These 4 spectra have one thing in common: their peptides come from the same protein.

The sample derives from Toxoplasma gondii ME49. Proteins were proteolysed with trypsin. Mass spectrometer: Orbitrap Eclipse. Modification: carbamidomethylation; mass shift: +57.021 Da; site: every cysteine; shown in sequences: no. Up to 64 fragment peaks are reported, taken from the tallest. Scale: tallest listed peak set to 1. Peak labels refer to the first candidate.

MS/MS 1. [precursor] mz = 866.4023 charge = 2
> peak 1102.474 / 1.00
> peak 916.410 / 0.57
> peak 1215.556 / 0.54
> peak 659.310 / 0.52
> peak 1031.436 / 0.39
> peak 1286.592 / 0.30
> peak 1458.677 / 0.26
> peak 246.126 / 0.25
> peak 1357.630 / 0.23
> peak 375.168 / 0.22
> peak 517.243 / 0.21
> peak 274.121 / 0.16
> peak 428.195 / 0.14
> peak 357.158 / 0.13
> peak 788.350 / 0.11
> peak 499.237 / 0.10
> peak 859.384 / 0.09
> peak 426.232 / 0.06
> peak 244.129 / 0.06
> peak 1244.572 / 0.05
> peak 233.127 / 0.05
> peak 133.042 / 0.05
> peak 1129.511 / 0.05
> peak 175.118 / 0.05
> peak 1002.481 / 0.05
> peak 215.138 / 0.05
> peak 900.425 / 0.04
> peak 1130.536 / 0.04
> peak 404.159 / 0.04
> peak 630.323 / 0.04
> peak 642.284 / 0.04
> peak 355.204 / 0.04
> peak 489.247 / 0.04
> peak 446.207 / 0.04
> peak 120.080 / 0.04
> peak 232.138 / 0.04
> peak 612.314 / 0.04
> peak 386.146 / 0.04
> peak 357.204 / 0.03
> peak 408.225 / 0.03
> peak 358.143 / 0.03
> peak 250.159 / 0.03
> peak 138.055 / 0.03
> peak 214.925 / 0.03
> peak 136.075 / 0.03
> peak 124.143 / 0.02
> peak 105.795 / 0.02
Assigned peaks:
  175.118 y1 +R
  232.138 y2 +G
  659.310 y6
  788.350 y7 +E
  859.384 y8 +A
  916.410 y9 +G
  1031.436 y10 +D
  1102.474 y11 +A
  1215.556 y12 +I
  1286.592 y13 +A
  1357.630 y14 +A
  1458.677 y15 +T
  274.121 b2 +CL
  375.168 b3 +T
  446.207 b4 +A
  517.243 b5 +A
  630.323 b6 +I
  642.284 y6-NH3
  357.158 b3-H2O
  428.195 b4-H2O
  499.237 b5-H2O
  612.314 b6-H2O
  133.042 a1
  246.126 a2
  489.247 a5
  215.138 int LT
  244.129 int TAA
Top hit: CLTAAIADGAEPSNEGR, 99%

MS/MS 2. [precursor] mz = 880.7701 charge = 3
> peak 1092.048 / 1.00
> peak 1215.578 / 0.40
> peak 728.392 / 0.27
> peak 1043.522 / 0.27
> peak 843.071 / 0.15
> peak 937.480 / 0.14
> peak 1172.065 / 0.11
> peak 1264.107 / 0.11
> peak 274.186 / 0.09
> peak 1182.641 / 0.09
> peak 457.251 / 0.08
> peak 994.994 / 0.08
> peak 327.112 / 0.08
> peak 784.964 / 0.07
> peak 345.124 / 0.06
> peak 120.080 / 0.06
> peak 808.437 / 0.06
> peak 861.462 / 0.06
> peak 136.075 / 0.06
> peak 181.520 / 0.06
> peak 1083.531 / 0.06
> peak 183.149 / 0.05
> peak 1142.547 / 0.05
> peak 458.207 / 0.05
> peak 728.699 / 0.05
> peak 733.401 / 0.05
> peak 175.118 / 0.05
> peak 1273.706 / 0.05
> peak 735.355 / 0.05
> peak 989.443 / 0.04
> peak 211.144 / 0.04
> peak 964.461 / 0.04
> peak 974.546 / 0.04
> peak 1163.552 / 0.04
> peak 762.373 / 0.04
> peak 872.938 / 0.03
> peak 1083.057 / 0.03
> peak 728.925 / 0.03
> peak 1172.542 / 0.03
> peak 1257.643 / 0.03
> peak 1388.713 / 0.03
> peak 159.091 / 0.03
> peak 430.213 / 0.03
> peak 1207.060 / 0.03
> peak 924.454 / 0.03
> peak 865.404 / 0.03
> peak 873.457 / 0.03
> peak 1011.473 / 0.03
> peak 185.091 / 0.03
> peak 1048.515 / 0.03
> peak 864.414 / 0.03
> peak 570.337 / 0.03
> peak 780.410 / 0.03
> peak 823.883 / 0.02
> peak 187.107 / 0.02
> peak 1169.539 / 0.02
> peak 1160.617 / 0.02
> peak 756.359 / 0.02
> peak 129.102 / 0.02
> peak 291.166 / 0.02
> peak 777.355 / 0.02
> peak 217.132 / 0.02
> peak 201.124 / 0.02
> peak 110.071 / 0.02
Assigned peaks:
  175.118 y1 +R
  457.251 y4 +PAN
  570.337 y5 +L
  733.401 y6 +Y
  861.462 y7 +Q
  974.546 y8 +L
  1160.617 y9 +W
  1273.706 y10 +I
  808.437 y13 2+ +ARD
  937.480 y15 2+ +EE
  994.994 y16 2+ +D
  1043.522 y17 2+ +P
  1092.048 y18 2+ +P
  1172.065 y19 2+ +C
  1215.578 y20 2+ +S
  1264.107 y21 2+ +P
  843.071 y21 3+
  211.144 b2 +LP
  458.207 b4 +SC
  1163.552 y19-NH3 2+
  1207.060 y20-NH3 2+
  1083.531 b18-H2O 2+
  183.149 a2
  430.213 a4
  185.091 int PS
  327.112 int PSC-H2O
  345.124 int PSC
  136.075 immonium Y
  159.091 immonium W
Top hit: LPSCPPDEEARDIWLQYLPANR, 99%

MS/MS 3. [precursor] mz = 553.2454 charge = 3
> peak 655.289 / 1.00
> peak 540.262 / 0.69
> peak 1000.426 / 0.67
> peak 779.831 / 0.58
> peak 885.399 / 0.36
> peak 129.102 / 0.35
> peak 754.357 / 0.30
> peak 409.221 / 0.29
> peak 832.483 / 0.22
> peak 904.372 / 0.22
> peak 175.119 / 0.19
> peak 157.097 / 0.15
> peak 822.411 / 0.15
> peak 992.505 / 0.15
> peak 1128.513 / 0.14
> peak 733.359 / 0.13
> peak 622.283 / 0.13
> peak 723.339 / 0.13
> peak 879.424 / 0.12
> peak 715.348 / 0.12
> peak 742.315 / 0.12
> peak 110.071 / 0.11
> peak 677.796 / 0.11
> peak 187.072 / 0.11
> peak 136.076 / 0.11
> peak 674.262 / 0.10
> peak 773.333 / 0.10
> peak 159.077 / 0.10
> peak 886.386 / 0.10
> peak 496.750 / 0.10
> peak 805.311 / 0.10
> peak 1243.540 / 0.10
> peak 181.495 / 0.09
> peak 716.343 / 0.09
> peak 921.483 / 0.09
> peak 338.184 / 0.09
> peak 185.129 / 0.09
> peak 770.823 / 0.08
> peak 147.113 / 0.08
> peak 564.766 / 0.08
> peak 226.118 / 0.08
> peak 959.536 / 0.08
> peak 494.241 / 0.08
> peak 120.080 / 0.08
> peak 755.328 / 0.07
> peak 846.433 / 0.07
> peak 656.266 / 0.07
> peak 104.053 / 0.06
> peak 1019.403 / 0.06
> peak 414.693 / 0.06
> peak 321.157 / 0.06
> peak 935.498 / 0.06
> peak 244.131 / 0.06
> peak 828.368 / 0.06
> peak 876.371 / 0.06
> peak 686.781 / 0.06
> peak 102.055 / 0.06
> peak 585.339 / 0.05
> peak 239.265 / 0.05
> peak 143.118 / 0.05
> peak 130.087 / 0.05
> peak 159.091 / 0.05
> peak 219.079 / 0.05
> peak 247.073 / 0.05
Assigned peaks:
  175.119 y1 +R
  338.184 y2 +Y
  409.221 y3 +A
  540.262 y4 +M
  655.289 y5 +D
  754.357 y6 +V
  885.399 y7 +M
  1000.426 y8 +D
  1128.513 y9 +K
  564.766 y9 2+
  1243.540 y10 +D
  622.283 y10 2+
  779.831 y13 2+ +GEE
  157.097 b2 +VG
  773.333 b7
  904.372 b8 +M
  742.315 b13 2+
  321.157 y2-NH3
  677.796 y11-H2O 2+
  770.823 y13-H2O 2+
  755.328 b7-H2O
  129.102 a2
  159.077 int GE-CO
  187.072 int GE
  219.079 int DM-CO
  244.131 int DK
  247.073 int DM
  102.055 immonium E
  104.053 immonium M
  136.076 immonium Y
Top hit: VGEEDKDMVDMAYR, 99%
Another precursor seems to contribute: IAVVTQGFDR (2+), giving b2 185.129, y4 494.241, y6 723.339, y7 822.411, y8 921.483

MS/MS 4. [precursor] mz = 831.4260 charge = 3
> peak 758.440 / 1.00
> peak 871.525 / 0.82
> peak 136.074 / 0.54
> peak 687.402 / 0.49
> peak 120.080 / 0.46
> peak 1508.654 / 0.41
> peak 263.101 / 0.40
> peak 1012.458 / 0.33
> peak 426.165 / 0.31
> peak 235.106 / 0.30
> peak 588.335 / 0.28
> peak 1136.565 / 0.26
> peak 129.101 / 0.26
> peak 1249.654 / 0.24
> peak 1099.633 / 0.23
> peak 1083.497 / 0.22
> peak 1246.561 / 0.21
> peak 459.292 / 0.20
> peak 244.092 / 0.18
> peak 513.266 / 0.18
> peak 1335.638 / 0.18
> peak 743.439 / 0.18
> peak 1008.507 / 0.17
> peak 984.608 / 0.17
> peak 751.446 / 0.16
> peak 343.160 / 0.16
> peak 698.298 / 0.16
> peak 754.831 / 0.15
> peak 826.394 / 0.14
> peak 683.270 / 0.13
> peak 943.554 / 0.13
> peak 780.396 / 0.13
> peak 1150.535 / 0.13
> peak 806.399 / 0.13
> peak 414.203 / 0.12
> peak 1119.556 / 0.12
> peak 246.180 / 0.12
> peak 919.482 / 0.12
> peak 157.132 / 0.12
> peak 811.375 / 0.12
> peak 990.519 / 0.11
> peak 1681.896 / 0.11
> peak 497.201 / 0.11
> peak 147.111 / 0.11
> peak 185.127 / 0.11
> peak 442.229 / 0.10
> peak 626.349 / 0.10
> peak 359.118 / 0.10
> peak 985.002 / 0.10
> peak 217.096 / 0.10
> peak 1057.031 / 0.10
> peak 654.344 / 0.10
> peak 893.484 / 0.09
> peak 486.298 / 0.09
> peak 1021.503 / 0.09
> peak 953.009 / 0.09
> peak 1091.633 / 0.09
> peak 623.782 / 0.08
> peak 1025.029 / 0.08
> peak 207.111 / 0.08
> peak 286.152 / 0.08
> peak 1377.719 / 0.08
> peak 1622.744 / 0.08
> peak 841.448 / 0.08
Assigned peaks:
  147.111 y1 +K
  246.180 y2 +V
  459.292 y4 +NV
  588.335 y5 +E
  687.402 y6 +V
  758.440 y7 +A
  871.525 y8 +I
  984.608 y9 +I
  1099.633 y10 +D
  1681.896 y15
  841.448 y15 2+
  263.101 b2 +FD
  426.165 b3 +Y
  497.201 b4 +A
  683.270 b6 +GE
  1021.503 b9 +KPL
  1150.535 b10 +E
  1508.654 b13 +NED
  754.831 b13 2+
  129.101 y1-H2O
  1246.561 b11-H2O
  235.106 a2
  157.132 int IA-CO
  185.127 int IA
  244.092 int EN
  343.160 int VEN
  359.118 int NED
  442.229 int VENV
  698.298 int PLENED
  120.080 immonium F
  136.074 immonium Y
Top hit: FDYAGEKPLENEDIIAVENVVK, 99%
Another precursor seems to contribute: TLLSEEALADLASSSR (2+), giving y8 806.399, y9 919.482, y10 990.519, y11 1119.556, y13 1335.638

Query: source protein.
Alanine--tRNA ligase (TGME49_219540, S8EMZ1).

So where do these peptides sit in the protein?
LPSCPPDEEARDIWLQYLPANR (406-427), VGEEDKDMVDMAYR (546-559), CLTAAIADGAEPSNEGR (567-583), FDYAGEKPLENEDIIAVENVVK (952-973).

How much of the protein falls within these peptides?
Together they cover 75 out of 1280 residues (6%).